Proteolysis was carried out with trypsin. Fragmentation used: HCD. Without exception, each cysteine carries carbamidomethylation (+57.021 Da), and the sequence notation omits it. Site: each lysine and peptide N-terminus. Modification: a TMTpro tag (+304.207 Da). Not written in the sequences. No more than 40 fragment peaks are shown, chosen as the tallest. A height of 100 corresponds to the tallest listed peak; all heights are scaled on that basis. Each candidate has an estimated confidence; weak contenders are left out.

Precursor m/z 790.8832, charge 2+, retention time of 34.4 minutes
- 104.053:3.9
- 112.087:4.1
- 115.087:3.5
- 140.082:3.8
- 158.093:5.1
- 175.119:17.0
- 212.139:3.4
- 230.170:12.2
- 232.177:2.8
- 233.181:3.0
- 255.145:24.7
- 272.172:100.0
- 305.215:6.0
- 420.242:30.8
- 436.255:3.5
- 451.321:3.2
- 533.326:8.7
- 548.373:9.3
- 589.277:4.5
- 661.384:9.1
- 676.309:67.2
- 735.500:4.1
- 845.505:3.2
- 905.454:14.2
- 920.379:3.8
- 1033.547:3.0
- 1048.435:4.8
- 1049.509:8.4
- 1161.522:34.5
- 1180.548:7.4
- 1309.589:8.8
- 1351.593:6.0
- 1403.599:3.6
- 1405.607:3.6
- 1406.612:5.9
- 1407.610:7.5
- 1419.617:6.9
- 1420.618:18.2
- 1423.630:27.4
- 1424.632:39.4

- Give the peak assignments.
  M immonium at 104.053, R-NH3 immonium at 112.087, y1-NH3 at 158.093, y1 at 175.119, y2-NH3 at 255.145, y2 at 272.172, cleaved tag at 305.215, b1 at 420.242, b2 at 533.326, y5 at 589.277, b3 at 661.384, y6 at 676.309, b5 at 905.454, y8 at 920.379, y9 at 1048.435, b7 at 1049.509, y10 at 1161.522, b8 at 1180.548, b9 at 1309.589

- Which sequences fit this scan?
  DIQEDSGMEPR
Conf.: confident, 99%

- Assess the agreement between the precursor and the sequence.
  From the calculated m/z, 790.8809, an error of +2.9 ppm follows.

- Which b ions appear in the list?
  b1, b2, b3, b5, b7, b8 and b9.

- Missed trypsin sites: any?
  No missed cleavages.

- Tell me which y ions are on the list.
  y1, y2, y5, y6, y8, y9 and y10.